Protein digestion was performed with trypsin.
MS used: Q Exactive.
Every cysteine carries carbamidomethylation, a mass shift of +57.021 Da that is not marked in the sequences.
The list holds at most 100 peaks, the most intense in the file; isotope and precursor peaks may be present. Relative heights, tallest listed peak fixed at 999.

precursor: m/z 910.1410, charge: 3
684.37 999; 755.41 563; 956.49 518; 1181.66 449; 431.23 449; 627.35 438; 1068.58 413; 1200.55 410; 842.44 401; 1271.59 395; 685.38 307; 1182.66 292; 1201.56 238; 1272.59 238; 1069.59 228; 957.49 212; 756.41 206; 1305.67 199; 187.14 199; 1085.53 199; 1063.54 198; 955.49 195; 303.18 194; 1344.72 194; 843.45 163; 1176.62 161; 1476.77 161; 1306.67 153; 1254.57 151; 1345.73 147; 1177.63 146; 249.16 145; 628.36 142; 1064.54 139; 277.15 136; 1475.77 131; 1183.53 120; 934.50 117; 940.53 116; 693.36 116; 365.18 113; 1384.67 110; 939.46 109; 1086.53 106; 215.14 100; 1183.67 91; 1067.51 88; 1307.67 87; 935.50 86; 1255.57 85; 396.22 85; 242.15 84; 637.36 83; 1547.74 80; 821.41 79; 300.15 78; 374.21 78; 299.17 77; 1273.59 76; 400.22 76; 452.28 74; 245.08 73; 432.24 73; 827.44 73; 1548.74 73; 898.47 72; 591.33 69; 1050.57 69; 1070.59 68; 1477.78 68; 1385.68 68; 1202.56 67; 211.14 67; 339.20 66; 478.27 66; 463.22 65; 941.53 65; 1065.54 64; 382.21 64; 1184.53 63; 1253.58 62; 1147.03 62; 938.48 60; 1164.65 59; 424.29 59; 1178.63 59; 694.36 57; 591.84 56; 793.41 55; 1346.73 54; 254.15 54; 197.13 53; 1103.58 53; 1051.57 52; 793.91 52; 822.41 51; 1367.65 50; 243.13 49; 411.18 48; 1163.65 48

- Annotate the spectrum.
  303.18 -> y3 +GAR, 374.21 -> y4 +A, 431.23 -> y5 +G, 627.35 -> y7 +PV, 684.37 -> y8 +G, 755.41 -> y9 +A, 842.44 -> y10 +S, 956.49 -> y11 +N, 1085.53 -> y12 +E, 1200.55 -> y13 +D, 1271.59 -> y14 +A, 1384.67 -> y15 +L, 1547.74 -> y16 +Y, 242.15 -> b3 +LGA, 339.20 -> b4 +P, 452.28 -> b5 +I, 637.36 -> b7 +GQ, 898.47 -> b10 +GGF, 955.49 -> b11 +G, 1068.58 -> b12 +L, 1181.66 -> b13 +I, 1344.72 -> b14 +Y, 939.46 -> y11-NH3, 1067.51 -> y12-H2O, 1183.53 -> y13-NH3, 1253.58 -> y14-H2O, 1254.57 -> y14-NH3, 1367.65 -> y15-NH3, 938.48 -> b11-NH3, 1050.57 -> b12-H2O, 1163.65 -> b13-H2O, 424.29 -> a5, 197.13 -> internal PV, 211.14 -> internal PI, 245.08 -> internal DE, 249.16 -> internal IY-CO, 254.15 -> internal GPV, 277.15 -> internal IY, 299.17 -> internal IGQ, 300.15 -> internal LAD, 382.21 -> internal PVGAG, 396.22 -> internal PIGQ, 463.22 -> internal YLAD, 432.24 -> y5 isotope, 628.36 -> y7 isotope, 685.38 -> y8 isotope, 756.41 -> y9 isotope, 843.45 -> y10 isotope, 957.49 -> y11 isotope, 1051.57 -> b12-H2O isotope, 1069.59 -> b12 isotope, 1070.59 -> b12 2nd isotope, 1086.53 -> y12 isotope, 1164.65 -> b13-H2O isotope, 1182.66 -> b13 isotope, 1183.67 -> b13 2nd isotope, 1184.53 -> y13-NH3 isotope, 1201.56 -> y13 isotope, 1202.56 -> y13 2nd isotope, 1255.57 -> y14-NH3 isotope, 1272.59 -> y14 isotope, 1273.59 -> y14 2nd isotope, 1345.73 -> b14 isotope, 1346.73 -> b14 2nd isotope, 1385.68 -> y15 isotope, 1548.74 -> y16 isotope

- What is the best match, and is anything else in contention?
  LGAPIGQGGFGLIYLADENSAGPVGAGAR - firm
Further peaks fit a co-eluting peptide: TLQGLEIELQSQLSMK [z=2] - 215.14 -> b2, 365.18 -> y3, 400.22 -> b4, 478.27 -> y4, 693.36 -> y6, 821.41 -> y7, 934.50 -> y8, 1063.54 -> y9, 1176.62 -> y10, 1305.67 -> y11, 1475.77 -> y13